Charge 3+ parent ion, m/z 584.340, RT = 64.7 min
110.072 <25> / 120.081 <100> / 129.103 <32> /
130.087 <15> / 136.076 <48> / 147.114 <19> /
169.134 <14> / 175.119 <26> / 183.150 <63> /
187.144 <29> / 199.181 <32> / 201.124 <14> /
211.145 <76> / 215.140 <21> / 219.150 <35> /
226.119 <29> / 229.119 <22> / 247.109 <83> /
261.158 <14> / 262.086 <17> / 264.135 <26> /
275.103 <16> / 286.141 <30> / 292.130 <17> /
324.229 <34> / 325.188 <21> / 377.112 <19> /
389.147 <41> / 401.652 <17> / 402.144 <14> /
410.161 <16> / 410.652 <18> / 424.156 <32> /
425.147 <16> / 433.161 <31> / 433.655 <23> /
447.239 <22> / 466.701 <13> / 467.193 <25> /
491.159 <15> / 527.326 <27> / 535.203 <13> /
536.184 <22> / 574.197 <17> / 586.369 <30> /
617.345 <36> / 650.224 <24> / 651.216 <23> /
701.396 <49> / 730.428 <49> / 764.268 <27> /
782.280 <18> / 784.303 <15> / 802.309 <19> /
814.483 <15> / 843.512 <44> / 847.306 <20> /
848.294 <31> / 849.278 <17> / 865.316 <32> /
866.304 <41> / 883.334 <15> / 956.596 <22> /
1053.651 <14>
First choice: LLPQVLDSALDAQVLR [highly likely, 90%]
Modifications: none | Calculated monoisotopic mass: 1749.9989 Da | Matched intensity: 10% | Bonds covered: 5 of 15 | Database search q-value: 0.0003 | Residues whose order the peaks leave open: L1-P3, Q4-A9, A12-L15
Peak assignments: 175.12 -> y_1 | 199.18 -> a_2 | 324.23 -> b_3 | 586.37 -> y_5 | 701.40 -> y_6 | 814.48 -> y_7
Likely also present: IPLILGIWGGK [z=2] - 147.11 -> y_1 | 211.15 -> b_2 | 261.16 -> y_3 | 447.24 -> y_4 | 617.35 -> y_6 | 730.43 -> y_7 | 843.51 -> y_8 | 956.60 -> y_9 | 1053.65 -> y_10

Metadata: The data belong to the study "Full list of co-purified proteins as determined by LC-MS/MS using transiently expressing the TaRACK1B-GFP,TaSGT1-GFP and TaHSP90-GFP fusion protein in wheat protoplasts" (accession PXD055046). Source species: Triticum aestivum. Experimental condition: material: protoplasts; genotype: transient expression of TaSGT1-GFP; treatment: bait TaSGT1-GFP; time: 16 h after transfection; extract: immunoprecipitation eluate. Enzyme: trypsin. How were the ions fragmented? By HCD.